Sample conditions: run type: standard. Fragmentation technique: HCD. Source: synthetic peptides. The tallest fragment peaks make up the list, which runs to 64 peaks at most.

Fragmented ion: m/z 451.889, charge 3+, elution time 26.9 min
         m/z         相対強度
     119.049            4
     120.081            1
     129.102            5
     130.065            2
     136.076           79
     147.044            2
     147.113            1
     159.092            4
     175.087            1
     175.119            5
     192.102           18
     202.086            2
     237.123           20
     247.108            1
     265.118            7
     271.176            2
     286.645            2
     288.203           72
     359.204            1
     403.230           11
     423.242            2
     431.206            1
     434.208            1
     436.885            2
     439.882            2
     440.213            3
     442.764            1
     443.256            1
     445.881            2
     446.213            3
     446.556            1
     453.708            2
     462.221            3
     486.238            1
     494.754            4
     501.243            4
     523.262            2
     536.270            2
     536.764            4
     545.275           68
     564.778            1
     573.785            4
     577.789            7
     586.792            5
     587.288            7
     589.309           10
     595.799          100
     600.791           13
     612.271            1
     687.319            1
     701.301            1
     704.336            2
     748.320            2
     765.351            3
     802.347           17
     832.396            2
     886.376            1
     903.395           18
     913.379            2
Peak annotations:
136.076  immonium Y
159.092  immonium W
175.119  y1
237.123  a2
247.108  b2-H2O
265.118  b2
271.176  y2-NH3
286.645  y4-NH3^2
288.203  y2
359.204  TTR internal
403.230  y3
445.881  prec-H2O^3
446.213  prec-NH3^3
486.238  y7-NH3^2
494.754  y7^2
501.243  TRQD internal
536.270  y8-H2O^2
536.764  y8-NH3^2
545.275  y8^2
586.792  y9-H2O^2
587.288  y9-NH3^2
589.309  y4
595.799  y9^2
704.336  y5
748.320  b6-NH3
765.351  b6
832.396  y6
Proposed peptide: YTTRQDWDLR, 99%
Monoisotopic mass: 1352.6473 Da
Neutral mass: 1352.645 Da